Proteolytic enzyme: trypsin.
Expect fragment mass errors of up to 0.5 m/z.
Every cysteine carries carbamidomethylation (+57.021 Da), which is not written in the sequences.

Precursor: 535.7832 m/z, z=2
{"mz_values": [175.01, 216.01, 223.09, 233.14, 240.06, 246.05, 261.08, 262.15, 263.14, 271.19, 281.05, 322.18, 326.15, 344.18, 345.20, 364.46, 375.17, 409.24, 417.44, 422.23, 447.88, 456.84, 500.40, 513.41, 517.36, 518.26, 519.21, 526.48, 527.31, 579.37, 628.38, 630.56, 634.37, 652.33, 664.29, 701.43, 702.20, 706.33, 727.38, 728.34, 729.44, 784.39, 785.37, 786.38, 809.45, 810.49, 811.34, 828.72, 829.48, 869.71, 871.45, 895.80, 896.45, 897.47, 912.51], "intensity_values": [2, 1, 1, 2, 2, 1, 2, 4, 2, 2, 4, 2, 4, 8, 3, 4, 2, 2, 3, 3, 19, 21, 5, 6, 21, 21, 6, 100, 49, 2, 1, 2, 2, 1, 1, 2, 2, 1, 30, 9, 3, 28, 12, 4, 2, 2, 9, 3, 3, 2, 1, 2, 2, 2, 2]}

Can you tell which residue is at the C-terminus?
R, arginine.

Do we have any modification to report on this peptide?
No modifications to list.

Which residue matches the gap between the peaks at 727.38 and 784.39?
Here the gap is 57.01, a match for glycine (G) with its residue mass of 57.02.

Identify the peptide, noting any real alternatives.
{"ASQGPPSAISR": "99%"}

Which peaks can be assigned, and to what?
526.48  precursor-H2O++
727.38  y7
784.39  y8
456.84  y9++
447.88  y9-H2O++
785.37  y8 isotope
728.34  y7 isotope
344.18  b4
500.40  y10++
262.15  y2
326.15  b4-H2O
809.45  b9
375.17  y3
912.51  y9

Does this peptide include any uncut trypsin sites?
None were missed.

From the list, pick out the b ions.
b4 and b9.